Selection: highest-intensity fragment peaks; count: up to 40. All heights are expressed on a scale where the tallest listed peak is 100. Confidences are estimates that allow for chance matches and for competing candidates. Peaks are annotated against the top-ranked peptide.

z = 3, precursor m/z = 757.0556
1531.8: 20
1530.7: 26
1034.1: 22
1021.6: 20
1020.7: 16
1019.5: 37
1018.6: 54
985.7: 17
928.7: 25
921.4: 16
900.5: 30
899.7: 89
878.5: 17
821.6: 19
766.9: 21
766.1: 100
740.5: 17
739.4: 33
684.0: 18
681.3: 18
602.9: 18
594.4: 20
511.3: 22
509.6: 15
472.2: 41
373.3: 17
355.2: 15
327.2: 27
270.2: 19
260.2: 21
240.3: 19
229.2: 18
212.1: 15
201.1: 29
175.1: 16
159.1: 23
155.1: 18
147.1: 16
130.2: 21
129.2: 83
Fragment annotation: 147.1 is y1, 260.2 is y2, 921.4 is y7, 1018.6 is y8, 602.9 is y9++, 1530.7 is y12, 766.1 is y12++, 899.7 is y15++, 681.3 is y17+++, 229.2 is b2, 472.2 is b4, 739.4 is b7, 129.2 is y1-H2O, 212.1 is b2-NH3, 201.1 is a2, 159.1 is imm W, 740.5 is b7 M+1, 1019.5 is y8 M+1, 1531.8 is y12 M+1
Suggested sequence: VEKDPGIPNDWPFKEQELK (0.90)
Monoisotopic mass: 2268.1426 Da; Mass error: +1.0 ppm; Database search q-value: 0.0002; Measured neutral mass: 2268.145 Da; Stretches of unproven order: V1-E2, K3-D4, P5-I7, P8-D10, F13-E17

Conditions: Sample: Arabidopsis thaliana. Experimental condition: treatment: mock; material: seedlings; time: 2 h treatment; extract: anti-GFP immunoprecipitate, MAKR5 gel band 60-100 kDa. Proteolytic enzyme: trypsin. For these measurements the instrument was Orbitrap Fusion. The fragment scans are low resolution (about ±0.5 m/z).